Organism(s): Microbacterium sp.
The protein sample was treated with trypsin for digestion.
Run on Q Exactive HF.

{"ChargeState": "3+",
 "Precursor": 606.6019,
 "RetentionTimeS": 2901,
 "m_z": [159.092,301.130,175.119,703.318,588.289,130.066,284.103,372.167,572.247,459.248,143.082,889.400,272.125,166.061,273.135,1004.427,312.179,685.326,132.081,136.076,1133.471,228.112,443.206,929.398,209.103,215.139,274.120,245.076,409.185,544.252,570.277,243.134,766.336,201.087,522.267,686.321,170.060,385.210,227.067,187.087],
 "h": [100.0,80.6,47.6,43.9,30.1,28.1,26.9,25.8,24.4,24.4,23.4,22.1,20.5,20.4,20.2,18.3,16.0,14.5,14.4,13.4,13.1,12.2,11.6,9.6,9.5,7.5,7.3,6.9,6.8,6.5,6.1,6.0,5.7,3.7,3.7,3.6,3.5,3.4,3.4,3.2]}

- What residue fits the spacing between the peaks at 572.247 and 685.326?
  The residue mass of leucine or isoleucine (L/I) is 113.084, which matches the gap of 113.079.

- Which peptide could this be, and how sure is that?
  - YHAAEIEDWDEFHR, near certain, 99%

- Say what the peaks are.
  159.09 (immonium W), 301.13 (b2), 175.12 (y1), 703.32 (y5), 588.29 (y4), 372.17 (b3), 572.25 (b5), 459.25 (y3), 143.08 (internal AA), 889.40 (y6), 272.13 (internal AAE), 273.14 (a2), 1004.43 (y7), 312.18 (y2), 685.33 (b6), 136.08 (immonium Y), 1133.47 (y8), 443.21 (b4), 929.40 (b8), 209.10 (internal HA), 215.14 (internal EI-CO), 245.08 (internal ED), 409.19 (internal HAAE), 544.25 (a5), 570.28 (y4-H2O), 243.13 (internal EI), 201.09 (internal AE), 385.21 (internal AAEI), 227.07 (internal ED-H2O)

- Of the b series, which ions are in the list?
  b2, b3, b4, b5, b6 and b8.

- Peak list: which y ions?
  y1, y2, y3, y4, y5, y6, y7 and y8.

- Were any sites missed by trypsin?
  None were missed.